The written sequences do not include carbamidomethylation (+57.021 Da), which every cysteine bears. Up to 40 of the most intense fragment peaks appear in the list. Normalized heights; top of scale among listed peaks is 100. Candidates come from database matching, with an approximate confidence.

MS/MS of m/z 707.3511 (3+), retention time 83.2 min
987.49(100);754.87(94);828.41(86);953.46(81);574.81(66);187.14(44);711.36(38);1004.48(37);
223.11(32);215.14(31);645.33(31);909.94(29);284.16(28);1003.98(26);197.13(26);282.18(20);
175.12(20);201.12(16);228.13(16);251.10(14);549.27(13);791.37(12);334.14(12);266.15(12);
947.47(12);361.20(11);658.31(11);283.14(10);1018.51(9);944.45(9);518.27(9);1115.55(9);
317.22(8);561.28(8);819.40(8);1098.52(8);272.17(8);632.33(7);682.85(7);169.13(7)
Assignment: ITSYFSGTDLAYRPGTASGR, 0.99
PTMs: none
Formula: C93H142N26O31
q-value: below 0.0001
Source protein: ABC transporter, periplasmic substrate-binding protein (SPO2066, Q5LRQ9)
Location: 357-376
Neutral mass: 2119.031 Da
Annotated peaks:
* 175.12 = y(1)
* 645.33 = y(7)
* 518.27 = y(10)²⁺
* 574.81 = y(11)²⁺
* 632.33 = y(12)²⁺
* 682.85 = y(13)²⁺
* 711.36 = y(14)²⁺
* 754.87 = y(15)²⁺
* 828.41 = y(16)²⁺
* 909.94 = y(17)²⁺
* 953.46 = y(18)²⁺
* 1003.98 = y(19)²⁺
* 215.14 = b(2)
* 947.47 = y(9)-NH3
* 1018.51 = y(10)-NH3
* 819.40 = y(16)-H2O²⁺
* 944.45 = y(18)-H2O²⁺
* 197.13 = b(2)-H2O
* 284.16 = b(3)-H2O
* 187.14 = a(2)
* 223.11 = int SY-CO
* 251.10 = int SY
* 1004.48 = y(19)²⁺ M+1
Likely also present: LSVQPVTEAEWR, 2+, precursor 707.87. Ions: b(2) 201.12, y(2) 361.20, y(4) 561.28, y(6) 791.37, y(8) 987.49, y(9) 1115.55

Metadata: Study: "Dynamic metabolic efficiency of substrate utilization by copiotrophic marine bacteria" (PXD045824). The study covers Alteromonas macleodii and Ruegeria pomeroyi DSS-3. Two copiotrophic marine bacteria, Ruegeria pomeroyi DSS-3 and Alteromonas macleodii MIT1002, were grown in batch culture on glucose, acetate, or both at equal carbon equivalents. Growth, uptake, respiration and gene and protein expression were followed through the growth cycle to understand determinants of bacterial growth and carbon use efficiency. Proteomes of biological triplicates were measured by label-free LC-MS/MS. Experimental condition: strain: DSS-3; material: cells; medium: glucose + acetate. Proteolysis was carried out with trypsin. Instrument used: Orbitrap Fusion.